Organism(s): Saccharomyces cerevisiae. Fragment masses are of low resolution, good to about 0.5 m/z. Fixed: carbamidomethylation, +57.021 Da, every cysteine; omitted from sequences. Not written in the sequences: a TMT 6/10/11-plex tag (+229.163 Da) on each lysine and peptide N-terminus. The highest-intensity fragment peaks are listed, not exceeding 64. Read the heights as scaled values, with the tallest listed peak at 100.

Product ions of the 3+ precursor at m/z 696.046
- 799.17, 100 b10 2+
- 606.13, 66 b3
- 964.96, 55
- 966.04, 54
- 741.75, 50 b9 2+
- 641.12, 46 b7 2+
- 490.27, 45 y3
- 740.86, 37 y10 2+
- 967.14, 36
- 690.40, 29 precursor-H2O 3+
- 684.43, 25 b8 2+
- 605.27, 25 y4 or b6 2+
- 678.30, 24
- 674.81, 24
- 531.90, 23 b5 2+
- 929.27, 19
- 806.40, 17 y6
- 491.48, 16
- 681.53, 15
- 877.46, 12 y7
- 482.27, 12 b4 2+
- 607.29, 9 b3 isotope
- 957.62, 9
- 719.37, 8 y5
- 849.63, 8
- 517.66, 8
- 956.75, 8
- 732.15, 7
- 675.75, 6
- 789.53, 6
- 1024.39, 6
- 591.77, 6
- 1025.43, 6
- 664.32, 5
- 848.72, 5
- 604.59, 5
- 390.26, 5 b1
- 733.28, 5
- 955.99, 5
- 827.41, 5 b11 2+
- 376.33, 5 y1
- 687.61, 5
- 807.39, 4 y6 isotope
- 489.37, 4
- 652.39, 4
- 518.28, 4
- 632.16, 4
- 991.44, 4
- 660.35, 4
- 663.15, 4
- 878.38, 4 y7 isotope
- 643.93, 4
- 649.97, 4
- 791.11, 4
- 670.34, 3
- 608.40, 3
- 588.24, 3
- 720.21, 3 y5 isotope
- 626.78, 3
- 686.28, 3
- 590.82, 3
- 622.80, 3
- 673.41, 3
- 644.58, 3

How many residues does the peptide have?
13 residues long.

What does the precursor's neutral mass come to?
2085.116 Da, found by subtracting 1.00728 from the m/z and multiplying the difference by 3.

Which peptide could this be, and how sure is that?
CTDKVFASNDGGK, 99%

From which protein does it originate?
Vacuolar protein sorting/targeting protein VPS10 (PEP1, P32319), residues 174 to 186.